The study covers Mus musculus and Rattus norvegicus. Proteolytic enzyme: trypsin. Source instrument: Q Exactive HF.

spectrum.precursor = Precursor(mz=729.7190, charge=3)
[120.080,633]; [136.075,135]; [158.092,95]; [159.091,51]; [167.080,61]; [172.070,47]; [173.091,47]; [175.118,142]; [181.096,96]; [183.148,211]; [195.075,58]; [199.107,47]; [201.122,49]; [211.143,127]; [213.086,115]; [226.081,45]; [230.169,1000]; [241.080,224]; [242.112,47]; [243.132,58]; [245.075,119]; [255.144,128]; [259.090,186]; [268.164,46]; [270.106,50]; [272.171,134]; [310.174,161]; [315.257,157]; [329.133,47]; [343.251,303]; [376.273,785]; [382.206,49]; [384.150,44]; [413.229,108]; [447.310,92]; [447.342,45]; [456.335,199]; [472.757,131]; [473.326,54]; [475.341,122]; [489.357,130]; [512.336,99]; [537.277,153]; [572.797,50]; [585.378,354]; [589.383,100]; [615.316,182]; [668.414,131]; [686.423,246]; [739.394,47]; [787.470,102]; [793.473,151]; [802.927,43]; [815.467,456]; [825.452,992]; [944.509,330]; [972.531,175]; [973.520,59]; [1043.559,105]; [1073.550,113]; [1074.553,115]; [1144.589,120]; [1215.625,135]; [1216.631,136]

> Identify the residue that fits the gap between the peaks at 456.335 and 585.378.
The two peaks differ by 129.043; this matches glutamate (E), residue mass 129.043.

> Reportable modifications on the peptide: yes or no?
Yes. Modification(s): a TMT 6/10/11-plex tag on the N-terminus.

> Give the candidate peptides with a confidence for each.
[TMT6plex]-LLETEEEAAFPLGNATPR, almost certain

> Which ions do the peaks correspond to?
230.17 whole tag, 825.45 y8, 120.08 imm(F), 815.47 b5, 585.38 b3, 944.51 b6, 343.25 b1, 686.42 b4, 241.08 internal-EE-18, 183.15 internal-PL-28, 456.34 b2, 259.09 internal-EE, 615.32 y6, 315.26 a1, 175.12 y1, 1216.63 b9 13C, 1215.63 b9, 272.17 y2, 668.41 b4-18, 255.14 y2-17, 211.14 internal-PL, 1144.59 b8, 1074.55 b7 13C, 1073.55 b7, 413.23 y8^2+, 1043.56 y10, 787.47 a5, 181.10 internal-TP-18, 158.09 y1-17, 243.13 internal-LE, 382.21 internal-PLGN, 199.11 internal-TP, 172.07 internal-GN, 173.09 internal-AT, 268.16 internal-PLG

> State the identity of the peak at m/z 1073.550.
What appears at m/z 1073.550 is b7, namely the first 7 residues (LLETEEE), charge 1+.

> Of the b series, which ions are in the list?
b1, b2, b3, b4, b5, b6, b7, b8 and b9.

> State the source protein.
Amine oxidase [copper-containing] 3 (Aoc3, O08590, Rattus norvegicus), residues 568 to 585; the same sequence is also encoded elsewhere (other genes: 1).

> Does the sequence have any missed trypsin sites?
None were missed.